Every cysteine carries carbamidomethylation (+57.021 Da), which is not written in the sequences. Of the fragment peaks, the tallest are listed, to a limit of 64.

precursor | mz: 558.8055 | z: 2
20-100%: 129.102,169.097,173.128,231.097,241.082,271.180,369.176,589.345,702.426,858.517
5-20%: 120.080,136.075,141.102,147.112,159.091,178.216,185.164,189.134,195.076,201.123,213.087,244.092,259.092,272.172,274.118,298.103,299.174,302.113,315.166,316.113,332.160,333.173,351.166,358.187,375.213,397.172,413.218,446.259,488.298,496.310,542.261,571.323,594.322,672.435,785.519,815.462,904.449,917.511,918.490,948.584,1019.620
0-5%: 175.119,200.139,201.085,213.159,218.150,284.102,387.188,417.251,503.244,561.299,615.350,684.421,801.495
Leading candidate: EEGVLTLWR[+14.0157] (very likely)
Mods: methylation on R9; Molecular formula: C51H81N13O15; Calculated monoisotopic mass: 1115.5975 Da; Precursor mass error: -1.0 ppm; Intensity explained: 45%; Bond coverage: 7 of 8; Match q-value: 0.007; Protein match: Mitochondrial 2-oxoglutarate/malate carrier protein (SLC25A11, Q02978); Protein positions: 174-182; Species: Homo sapiens; Residues the ladder does not order: none
Annotation: y1 189.13 | y2 375.21 | y3 488.30 | y4 589.35 | y5 702.43 | y6 801.50 | y7 858.52 | b2 259.09 | b3 316.11 | y2-NH3 358.19 | y5-H2O 684.42 | b2-H2O 241.08 | b3-H2O 298.10 | b4-H2O 397.17 | a2 231.10 | internal-VL-CO 185.16 | internal-VL 213.16 | imm W 159.09

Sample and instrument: Sample species: Homo sapiens. Sample conditions: material: retinal pigment epithelium, organelle-enriched fraction; clinical group: early AMD (Minnesota Grading System stage 2). Digestion was done with trypsin. What were the spectra measured on? Orbitrap Fusion Lumos.